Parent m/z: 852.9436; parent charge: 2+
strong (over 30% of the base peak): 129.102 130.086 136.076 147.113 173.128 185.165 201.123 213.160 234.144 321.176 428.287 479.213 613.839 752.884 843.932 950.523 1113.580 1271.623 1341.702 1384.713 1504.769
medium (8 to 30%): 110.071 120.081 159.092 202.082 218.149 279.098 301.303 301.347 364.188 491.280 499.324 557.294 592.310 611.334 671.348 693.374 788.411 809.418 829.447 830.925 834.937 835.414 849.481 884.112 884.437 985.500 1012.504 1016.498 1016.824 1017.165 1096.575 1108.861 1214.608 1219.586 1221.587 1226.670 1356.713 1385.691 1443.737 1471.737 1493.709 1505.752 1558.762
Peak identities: {"129.10": "y1-H2O", "130.09": "y1-NH3", "136.08": "Imm-Y", "147.11": "y1", "173.13": "a2", "201.12": "b2", "234.14": "y2", "279.10": "int. YD", "321.18": "y3", "364.19": "b3", "479.21": "b4", "491.28": "y5", "557.29": "y10²⁺", "613.84": "y11²⁺", "671.35": "y12²⁺", "693.37": "y7", "752.88": "y13²⁺", "809.42": "y14²⁺", "843.93": "precursor-H2O²⁺", "849.48": "y8", "950.52": "y9", "1012.50": "b8", "1096.58": "y10-NH3", "1113.58": "y10", "1214.61": "b10", "1226.67": "y11", "1271.62": "b11", "1341.70": "y12", "1356.71": "a12", "1384.71": "b12", "1443.74": "a13", "1471.74": "b13", "1504.77": "y13", "1558.76": "b14"}
Top hit: SLYDLYTRTTGLSSK (high, 99%)
Modified residues: none; Chemical formula: C75H121N19O26

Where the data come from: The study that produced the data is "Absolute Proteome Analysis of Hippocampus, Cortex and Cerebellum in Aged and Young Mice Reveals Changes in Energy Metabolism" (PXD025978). Source species: Mus musculus. Conditions of this sample: strain: C57BL/10J; extract: SDS lysate, MED FASP LysC and trypsin digest. Cleavage enzyme: trypsin. Peptides were fragmented with HCD and the spectra were recorded on Q Exactive HF.